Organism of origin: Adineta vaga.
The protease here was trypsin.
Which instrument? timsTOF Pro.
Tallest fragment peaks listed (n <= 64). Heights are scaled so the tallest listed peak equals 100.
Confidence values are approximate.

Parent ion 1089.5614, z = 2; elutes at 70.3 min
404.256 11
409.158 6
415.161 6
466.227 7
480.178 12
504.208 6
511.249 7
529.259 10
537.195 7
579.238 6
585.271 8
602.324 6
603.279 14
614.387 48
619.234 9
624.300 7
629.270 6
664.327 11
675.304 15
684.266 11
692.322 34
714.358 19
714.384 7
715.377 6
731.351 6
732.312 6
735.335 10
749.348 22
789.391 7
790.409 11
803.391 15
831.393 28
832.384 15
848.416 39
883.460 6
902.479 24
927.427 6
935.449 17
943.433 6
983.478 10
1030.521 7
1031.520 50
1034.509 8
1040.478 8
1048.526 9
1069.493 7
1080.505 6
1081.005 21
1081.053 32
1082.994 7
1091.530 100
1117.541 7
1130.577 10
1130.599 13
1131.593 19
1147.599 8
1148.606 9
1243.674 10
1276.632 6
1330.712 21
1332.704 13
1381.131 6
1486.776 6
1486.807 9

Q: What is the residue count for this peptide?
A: Peptide length = 20 residues.

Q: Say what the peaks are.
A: y4 404.256; y6 614.387; y8 902.479; y9 1031.520; y10 1130.577; y11 1243.674; y12 1330.712; y13^2 715.377; y14 1486.807; y18^2 983.478; b5 529.259; b6 692.322; b7 749.348; b8 848.416; b9 935.449; b10 1048.526; b11 1147.599; b12 1276.632; b5-18 511.249; b6-17 675.304; b7-17 732.312; b8-17 831.393; b10-18 1030.521; a6 664.327; p-17^2 1081.053; b11+i 1148.606

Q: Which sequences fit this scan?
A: VIDSNYGVSLVEC(cam)QPITGVK, probability 0.99